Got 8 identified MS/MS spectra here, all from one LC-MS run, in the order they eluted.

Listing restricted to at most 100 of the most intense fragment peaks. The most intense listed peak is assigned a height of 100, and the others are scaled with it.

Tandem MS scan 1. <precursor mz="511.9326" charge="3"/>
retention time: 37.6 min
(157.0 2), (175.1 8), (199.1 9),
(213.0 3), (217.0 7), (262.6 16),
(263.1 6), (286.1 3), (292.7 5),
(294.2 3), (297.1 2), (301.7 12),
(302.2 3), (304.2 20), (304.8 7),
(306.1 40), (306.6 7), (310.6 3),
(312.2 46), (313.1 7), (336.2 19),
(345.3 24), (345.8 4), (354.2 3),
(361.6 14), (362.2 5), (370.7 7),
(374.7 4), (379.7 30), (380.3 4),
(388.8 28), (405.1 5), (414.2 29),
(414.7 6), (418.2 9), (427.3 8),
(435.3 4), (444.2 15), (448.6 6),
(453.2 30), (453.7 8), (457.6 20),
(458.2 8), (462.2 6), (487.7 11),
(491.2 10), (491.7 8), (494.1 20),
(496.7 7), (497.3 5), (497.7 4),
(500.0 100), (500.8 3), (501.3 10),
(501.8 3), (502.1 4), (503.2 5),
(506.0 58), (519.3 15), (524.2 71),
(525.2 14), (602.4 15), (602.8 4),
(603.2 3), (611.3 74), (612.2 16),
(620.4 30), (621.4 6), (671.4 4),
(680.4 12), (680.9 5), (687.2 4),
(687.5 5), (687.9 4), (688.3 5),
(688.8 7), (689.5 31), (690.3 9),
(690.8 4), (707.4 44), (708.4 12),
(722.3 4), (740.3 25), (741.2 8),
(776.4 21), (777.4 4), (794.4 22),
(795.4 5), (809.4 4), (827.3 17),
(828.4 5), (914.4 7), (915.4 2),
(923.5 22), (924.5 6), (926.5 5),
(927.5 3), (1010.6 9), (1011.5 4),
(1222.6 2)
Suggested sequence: (tmtpro)-LTTSSESPDHR - 0.99
Share of listed intensity explained: 59%
Order taken from the database: none
Matched peaks:
175.1 → y1
262.6 → y4++
306.1 → y5++
312.2 → y2
361.6 → y6-H2O++
370.7 → y6++
388.8 → b5-H2O++
414.2 → y7++
418.2 → b1
427.3 → y3
453.2 → b6-H2O++
457.6 → y8++
462.2 → b6++
501.3 → b2-H2O
519.3 → b2
524.2 → y4
525.2 → y4 M+1
602.4 → b3-H2O
611.3 → y5
612.2 → y5 M+1
620.4 → b3
621.4 → b3 M+1
680.4 → b10++
689.5 → b4-H2O
707.4 → b4
708.4 → b4 M+1
722.3 → y6-H2O
740.3 → y6
741.2 → y6 M+1
776.4 → b5-H2O
777.4 → b5-H2O M+1
794.4 → b5
795.4 → b5 M+1
809.4 → y7-H2O
827.3 → y7
828.4 → y7 M+1
914.4 → y8
915.4 → y8 M+1
923.5 → b6
924.5 → b6 M+1
1010.6 → b7
1011.5 → b7 M+1
1222.6 → b9

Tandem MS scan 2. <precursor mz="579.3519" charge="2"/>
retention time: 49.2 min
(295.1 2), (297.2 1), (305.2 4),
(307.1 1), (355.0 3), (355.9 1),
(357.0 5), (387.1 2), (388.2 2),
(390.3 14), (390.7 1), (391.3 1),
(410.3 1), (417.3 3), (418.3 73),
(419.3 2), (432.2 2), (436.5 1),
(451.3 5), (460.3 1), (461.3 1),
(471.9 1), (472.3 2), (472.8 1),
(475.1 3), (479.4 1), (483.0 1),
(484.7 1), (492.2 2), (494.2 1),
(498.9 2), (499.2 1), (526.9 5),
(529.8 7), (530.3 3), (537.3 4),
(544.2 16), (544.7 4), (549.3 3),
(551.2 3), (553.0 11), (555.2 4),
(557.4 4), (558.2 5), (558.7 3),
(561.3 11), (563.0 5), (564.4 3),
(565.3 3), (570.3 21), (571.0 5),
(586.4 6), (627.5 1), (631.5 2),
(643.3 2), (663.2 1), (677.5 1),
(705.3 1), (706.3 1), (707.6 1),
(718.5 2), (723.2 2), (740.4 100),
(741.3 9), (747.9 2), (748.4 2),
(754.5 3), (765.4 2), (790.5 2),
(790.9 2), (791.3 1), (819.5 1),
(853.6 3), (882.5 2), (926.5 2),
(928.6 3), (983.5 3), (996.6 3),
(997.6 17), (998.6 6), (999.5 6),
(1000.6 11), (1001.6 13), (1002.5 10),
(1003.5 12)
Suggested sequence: (tmtpro)-IPAPAQTR - 0.99
Share of listed intensity explained: 49%
Source protein: Circadian input-output histidine kinase CikA (KY5_2675, A0A291Q895)
Species: Streptomyces formicae
Order taken from the database: P2-A3
Matched peaks:
390.3 → a1
418.3 → b1
419.3 → b1 M+1
475.1 → y4
555.2 → y5-NH3
558.2 → a3
570.3 → p-H2O++
586.4 → b3
740.4 → y7
741.3 → y7 M+1
754.5 → b5
882.5 → b6
983.5 → b7

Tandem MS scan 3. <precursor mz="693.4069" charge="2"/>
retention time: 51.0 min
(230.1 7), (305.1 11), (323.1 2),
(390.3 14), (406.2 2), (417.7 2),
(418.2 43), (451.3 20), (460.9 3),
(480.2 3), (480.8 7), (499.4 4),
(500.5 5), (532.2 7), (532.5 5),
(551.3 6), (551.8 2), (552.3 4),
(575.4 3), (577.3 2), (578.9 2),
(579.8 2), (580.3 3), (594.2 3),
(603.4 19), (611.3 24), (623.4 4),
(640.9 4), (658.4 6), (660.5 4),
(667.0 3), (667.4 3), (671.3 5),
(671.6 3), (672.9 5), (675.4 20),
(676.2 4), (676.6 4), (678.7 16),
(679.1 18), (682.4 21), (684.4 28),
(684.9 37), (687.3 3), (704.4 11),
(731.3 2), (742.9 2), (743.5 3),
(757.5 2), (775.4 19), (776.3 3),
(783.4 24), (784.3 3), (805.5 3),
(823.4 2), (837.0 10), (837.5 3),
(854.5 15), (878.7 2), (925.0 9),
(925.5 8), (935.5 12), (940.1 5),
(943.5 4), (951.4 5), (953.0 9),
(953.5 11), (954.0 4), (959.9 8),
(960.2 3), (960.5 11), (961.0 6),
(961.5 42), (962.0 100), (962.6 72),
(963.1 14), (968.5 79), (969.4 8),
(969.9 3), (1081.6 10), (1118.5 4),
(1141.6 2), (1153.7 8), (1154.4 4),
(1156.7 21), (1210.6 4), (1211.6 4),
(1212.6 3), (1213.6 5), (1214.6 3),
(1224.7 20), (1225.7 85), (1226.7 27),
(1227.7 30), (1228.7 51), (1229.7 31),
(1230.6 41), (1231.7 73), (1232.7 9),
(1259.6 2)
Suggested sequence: (tmtpro)-INATAC(cam)K(tmtpro) - 0.99
Share of listed intensity explained: 27%
Source protein: Ribose ABC transport system, periplasmic ribose-binding protein RbsB (KY5_7372c, A0A291QKP0)
Species: Streptomyces formicae
Order taken from the database: none
Matched peaks:
390.3 → a1
418.2 → b1
451.3 → y1
575.4 → a3
603.4 → b3
611.3 → y2
682.4 → y3
684.9 → p-H2O++
687.3 → b4-NH3
704.4 → b4
757.5 → b5-H2O
775.4 → b5
776.3 → b5 M+1
783.4 → y4
784.3 → y4 M+1
854.5 → y5
935.5 → b6
968.5 → y6
969.4 → y6 M+1

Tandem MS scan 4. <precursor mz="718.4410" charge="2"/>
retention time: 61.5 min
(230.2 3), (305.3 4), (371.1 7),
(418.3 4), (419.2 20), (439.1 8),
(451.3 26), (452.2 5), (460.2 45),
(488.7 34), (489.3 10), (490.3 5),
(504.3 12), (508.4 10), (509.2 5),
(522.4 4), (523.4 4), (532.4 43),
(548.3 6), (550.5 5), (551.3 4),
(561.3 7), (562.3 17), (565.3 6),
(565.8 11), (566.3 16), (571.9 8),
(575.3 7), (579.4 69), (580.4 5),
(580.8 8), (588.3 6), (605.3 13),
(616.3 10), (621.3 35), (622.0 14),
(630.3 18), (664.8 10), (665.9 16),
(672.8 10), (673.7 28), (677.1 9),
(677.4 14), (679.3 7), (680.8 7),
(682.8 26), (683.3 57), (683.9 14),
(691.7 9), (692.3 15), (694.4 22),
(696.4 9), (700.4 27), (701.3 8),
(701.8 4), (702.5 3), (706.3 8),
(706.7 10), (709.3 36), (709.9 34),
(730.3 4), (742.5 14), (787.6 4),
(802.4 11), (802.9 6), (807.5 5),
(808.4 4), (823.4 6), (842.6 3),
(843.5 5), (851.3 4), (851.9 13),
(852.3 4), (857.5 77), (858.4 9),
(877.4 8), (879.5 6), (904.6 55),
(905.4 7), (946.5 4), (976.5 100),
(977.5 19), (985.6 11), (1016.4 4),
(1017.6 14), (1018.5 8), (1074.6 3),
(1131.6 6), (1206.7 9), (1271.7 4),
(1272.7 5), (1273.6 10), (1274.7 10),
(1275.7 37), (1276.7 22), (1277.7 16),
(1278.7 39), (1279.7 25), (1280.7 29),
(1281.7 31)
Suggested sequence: (tmtpro)-NLPLDQK(tmtpro) - 0.99
Share of listed intensity explained: 31%
Source protein: Alkaline serine exoprotease A (KY5_5185, A0A291QFG7)
Species: Streptomyces formicae
Order taken from the database: none
Matched peaks:
419.2 → b1
451.3 → y1
452.2 → y1 M+1
504.3 → a2
532.4 → b2
561.3 → y2-H2O
562.3 → y2-NH3
579.4 → y2
580.4 → y2 M+1
677.4 → y3-NH3
694.4 → y3
709.3 → p-H2O++
742.5 → b4
807.5 → y4
857.5 → b5
858.4 → b5 M+1
904.6 → y5
905.4 → y5 M+1
985.6 → b6
1017.6 → y6
1018.5 → y6 M+1

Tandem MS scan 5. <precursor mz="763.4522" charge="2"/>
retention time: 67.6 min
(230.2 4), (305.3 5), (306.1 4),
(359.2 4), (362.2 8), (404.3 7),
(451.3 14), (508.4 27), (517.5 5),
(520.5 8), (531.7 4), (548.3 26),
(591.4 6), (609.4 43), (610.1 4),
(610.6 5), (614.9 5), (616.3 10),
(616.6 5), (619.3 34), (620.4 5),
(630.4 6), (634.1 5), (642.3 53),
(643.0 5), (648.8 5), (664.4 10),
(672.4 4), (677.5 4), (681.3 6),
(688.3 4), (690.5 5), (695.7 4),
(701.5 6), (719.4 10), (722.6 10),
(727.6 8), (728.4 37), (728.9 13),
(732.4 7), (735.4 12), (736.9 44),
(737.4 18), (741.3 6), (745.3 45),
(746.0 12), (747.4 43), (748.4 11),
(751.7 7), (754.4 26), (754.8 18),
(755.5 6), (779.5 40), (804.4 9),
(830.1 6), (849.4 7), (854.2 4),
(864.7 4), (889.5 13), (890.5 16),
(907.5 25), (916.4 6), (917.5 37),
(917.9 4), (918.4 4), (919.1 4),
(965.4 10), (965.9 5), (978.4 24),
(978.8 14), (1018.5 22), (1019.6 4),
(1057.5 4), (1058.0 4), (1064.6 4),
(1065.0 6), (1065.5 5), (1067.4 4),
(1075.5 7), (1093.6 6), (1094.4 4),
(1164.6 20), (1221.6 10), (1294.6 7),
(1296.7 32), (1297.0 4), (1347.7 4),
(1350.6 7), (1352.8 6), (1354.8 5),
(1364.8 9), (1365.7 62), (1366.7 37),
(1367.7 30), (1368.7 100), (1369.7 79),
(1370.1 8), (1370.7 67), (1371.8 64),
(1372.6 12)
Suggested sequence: (tmtpro)-GWAQGLTGK(tmtpro) - 0.99
Share of listed intensity explained: 31%
Source protein: peptidylprolyl isomerase (KY5_1441c, A0A291Q428)
Species: Streptomyces formicae
Order taken from the database: none
Matched peaks:
362.2 → b1
451.3 → y1
508.4 → y2
548.3 → b2
609.4 → y3
619.3 → b3
620.4 → b3 M+1
719.4 → a4
722.6 → y4
747.4 → b4
748.4 → b4 M+1
754.4 → p-H2O++
779.5 → y5
804.4 → b5
889.5 → y6-H2O or a6
890.5 → y6-NH3
907.5 → y6
917.5 → b6
978.4 → y7
1018.5 → b7
1019.6 → b7 M+1
1057.5 → b8-H2O
1075.5 → b8
1164.6 → y8

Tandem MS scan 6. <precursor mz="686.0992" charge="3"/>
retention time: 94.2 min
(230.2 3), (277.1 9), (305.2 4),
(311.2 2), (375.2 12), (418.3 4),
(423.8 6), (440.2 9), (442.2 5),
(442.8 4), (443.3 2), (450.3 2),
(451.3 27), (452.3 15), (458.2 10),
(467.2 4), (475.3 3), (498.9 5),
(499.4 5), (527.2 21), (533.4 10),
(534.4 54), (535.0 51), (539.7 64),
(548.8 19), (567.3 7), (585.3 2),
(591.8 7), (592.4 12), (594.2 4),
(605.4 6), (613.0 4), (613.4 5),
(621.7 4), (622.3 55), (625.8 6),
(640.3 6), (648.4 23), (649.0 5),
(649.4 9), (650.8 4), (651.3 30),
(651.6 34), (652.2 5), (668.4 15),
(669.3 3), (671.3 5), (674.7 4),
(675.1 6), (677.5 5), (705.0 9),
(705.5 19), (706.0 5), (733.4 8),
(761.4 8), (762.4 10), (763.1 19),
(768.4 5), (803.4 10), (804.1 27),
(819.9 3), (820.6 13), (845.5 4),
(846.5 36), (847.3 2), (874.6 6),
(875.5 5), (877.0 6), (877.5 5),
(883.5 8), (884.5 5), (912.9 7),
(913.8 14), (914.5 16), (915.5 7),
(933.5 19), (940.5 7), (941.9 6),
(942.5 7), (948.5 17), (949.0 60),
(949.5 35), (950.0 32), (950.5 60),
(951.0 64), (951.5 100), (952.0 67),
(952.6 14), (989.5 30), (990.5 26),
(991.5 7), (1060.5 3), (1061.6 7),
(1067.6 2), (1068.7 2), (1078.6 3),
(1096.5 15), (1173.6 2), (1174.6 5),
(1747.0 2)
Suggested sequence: (tmtpro)-LDDLIDAIK(tmtpro)K(tmtpro) - 0.90
Share of listed intensity explained: 16%
Source protein: ATP-dependent Clp protease ATP-binding subunit ClpA (KY5_6969c, A0A291QKD4)
Species: Streptomyces formicae
Order taken from the database: none
Matched peaks:
418.3 → b1
451.3 → y1
498.9 → y3++
533.4 → b2
534.4 → y4++
591.8 → y5++
648.4 → b3
705.0 → y7++
733.4 → a4
761.4 → b4
762.4 → y8++
803.4 → b9++
819.9 → y9++
874.6 → b5
883.5 → y2
884.5 → y2 M+1
989.5 → b6
1060.5 → b7
1173.6 → b8

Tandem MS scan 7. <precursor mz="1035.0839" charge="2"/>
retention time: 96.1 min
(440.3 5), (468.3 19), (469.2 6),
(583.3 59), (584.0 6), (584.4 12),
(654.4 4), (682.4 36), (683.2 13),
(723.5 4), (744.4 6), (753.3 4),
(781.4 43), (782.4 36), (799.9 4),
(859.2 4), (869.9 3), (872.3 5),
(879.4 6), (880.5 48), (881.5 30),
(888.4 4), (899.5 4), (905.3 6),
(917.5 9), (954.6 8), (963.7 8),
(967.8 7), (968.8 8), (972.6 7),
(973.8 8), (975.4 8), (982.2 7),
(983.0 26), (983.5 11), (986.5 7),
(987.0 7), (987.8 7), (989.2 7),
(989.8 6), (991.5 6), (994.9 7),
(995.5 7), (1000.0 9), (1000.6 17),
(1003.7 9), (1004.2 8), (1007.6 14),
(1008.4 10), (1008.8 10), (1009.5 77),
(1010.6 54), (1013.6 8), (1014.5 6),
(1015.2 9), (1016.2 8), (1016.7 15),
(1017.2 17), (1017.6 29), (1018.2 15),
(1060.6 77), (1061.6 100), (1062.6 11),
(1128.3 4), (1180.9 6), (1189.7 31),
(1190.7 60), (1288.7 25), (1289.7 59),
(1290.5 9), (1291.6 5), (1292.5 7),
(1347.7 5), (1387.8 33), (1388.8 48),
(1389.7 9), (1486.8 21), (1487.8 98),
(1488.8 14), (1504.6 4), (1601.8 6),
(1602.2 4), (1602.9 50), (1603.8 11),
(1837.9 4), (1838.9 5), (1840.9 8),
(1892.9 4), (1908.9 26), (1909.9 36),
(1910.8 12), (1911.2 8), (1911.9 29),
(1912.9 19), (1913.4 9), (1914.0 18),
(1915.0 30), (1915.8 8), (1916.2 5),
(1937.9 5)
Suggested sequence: (tmtpro)-YDVVVEPQLSTLVFR - 0.99
Share of listed intensity explained: 34%
Source protein: Desferrioxamine E biosynthesis protein DesA, Siderophore biosynthesis L-2,4-diaminobutyrate decarboxylase (KY5_2921, A0A291Q8B0)
Species: Streptomyces formicae
Order taken from the database: P7-L9, S10-R15
Matched peaks:
440.3 → a1
468.3 → b1
469.2 → b1 M+1
583.3 → b2
654.4 → a3
682.4 → b3
683.2 → b3 M+1
753.3 → a4
781.4 → b4
880.5 → b5
881.5 → b5 M+1
991.5 → b6-H2O
1009.5 → b6
1010.6 → b6 M+1
1060.6 → y9
1189.7 → y10
1288.7 → y11
1347.7 → b9
1387.8 → y12
1486.8 → y13
1601.8 → y14

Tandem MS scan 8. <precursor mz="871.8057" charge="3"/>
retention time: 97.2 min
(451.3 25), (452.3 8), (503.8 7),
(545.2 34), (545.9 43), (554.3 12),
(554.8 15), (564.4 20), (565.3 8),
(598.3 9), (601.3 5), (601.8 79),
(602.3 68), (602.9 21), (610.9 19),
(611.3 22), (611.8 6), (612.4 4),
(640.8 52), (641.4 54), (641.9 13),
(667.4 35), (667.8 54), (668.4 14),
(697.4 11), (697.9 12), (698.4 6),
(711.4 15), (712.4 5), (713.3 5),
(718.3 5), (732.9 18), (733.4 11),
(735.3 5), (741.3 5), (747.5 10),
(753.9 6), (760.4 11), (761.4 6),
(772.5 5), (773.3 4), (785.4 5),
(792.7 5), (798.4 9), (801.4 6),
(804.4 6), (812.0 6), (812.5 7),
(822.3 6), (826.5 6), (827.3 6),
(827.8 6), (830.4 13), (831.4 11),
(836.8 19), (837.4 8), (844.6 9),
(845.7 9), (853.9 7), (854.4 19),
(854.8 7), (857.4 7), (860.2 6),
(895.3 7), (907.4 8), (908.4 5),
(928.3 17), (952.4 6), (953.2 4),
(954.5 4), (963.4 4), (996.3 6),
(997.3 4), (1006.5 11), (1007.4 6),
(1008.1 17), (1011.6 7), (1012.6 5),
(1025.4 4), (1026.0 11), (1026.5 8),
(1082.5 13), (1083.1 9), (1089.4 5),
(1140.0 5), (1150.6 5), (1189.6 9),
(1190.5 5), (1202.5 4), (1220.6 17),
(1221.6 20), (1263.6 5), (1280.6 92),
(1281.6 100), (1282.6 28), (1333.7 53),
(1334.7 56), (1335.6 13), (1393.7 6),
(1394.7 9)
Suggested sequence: (tmtpro)-GPDGEFVTLLPDGGGDAFLK(tmtpro) - 0.99
Share of listed intensity explained: 32%
Source protein: Glyoxalase PtlL in pentalenolactone biosynthesis (KY5_7427, A0A291QLX5)
Species: Streptomyces formicae
Order taken from the database: G1-E5, P11-G13, G15-A17
Matched peaks:
451.3 → y1
452.3 → y1 M+1
564.4 → y2
565.3 → y2 M+1
640.8 → y10++
667.8 → b10++
697.9 → y11++
711.4 → y3
712.4 → y3 M+1
753.9 → y12++
760.4 → b5
761.4 → b5 M+1
804.4 → y13++
830.4 → b14++
854.4 → y14++
907.4 → b6
908.4 → b6 M+1
954.5 → y6
1006.5 → b7
1007.4 → b7 M+1
1011.6 → y7
1012.6 → y7 M+1
1026.0 → b18++
1082.5 → b19++
1220.6 → b9
1280.6 → y10
1333.7 → b10
1393.7 → y11

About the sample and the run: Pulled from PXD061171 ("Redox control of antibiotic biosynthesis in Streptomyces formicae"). Source species: Streptomyces formicae. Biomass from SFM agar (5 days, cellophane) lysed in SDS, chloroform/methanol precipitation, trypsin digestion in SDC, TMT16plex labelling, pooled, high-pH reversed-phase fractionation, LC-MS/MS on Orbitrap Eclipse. Recorded for this sample: material: whole-cell biomass; medium: SFM agar; time: 5 days growth. Protein cleavage by trypsin. Run on Orbitrap Eclipse, fragmented with CID. Fragment m/z values are accurate only to about 0.5.